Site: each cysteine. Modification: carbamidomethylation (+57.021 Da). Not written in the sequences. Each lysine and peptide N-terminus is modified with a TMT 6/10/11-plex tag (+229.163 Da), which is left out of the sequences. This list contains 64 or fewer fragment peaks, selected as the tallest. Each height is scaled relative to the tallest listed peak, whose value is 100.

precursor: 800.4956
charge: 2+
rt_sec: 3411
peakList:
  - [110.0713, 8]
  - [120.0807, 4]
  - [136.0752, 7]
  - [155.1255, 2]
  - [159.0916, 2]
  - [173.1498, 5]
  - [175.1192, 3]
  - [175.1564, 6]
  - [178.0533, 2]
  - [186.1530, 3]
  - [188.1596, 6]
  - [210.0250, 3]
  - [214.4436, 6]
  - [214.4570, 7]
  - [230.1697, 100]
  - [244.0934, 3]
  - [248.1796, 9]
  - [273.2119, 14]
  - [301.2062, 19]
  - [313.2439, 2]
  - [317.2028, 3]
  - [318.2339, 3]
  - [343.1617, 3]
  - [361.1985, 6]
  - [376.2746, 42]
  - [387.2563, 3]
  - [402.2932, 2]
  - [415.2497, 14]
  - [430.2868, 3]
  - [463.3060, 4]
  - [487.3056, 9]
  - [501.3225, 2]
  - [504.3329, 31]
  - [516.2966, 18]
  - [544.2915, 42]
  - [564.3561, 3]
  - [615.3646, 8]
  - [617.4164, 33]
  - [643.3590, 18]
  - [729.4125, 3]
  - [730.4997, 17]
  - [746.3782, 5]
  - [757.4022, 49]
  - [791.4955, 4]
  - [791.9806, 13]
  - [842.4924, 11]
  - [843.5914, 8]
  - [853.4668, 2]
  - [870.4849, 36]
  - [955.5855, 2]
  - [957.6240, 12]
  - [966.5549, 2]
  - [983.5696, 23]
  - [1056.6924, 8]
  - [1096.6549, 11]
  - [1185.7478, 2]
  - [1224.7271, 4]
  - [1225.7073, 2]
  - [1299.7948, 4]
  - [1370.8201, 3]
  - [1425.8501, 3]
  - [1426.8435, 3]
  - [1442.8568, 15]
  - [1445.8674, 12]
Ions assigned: 376.27 y(1), 504.33 y(2), 617.42 y(3), 730.50 y(4), 843.59 y(5), 957.62 y(6), 1056.69 y(7), 1185.75 y(8), 301.21 b(1), 415.25 b(2), 544.29 b(3), 643.36 b(4), 757.40 b(5), 870.48 b(6), 983.57 b(7), 1096.65 b(8), 487.31 y(2)-NH3, 853.47 b(6)-NH3, 273.21 a(1), 387.26 a(2), 516.30 a(3), 615.36 a(4), 729.41 a(5), 842.49 a(6), 791.50 prec-H2O++, 791.98 prec-NH3++, 244.09 int NE, 343.16 int NEV, 230.17 intact tag
Assignment: ANEVNLLLQK 99%
Precursor mass error: +0.3 ppm
Bond coverage: 9 of 9
Residues whose order the peaks leave open: none

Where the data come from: Protease: trypsin.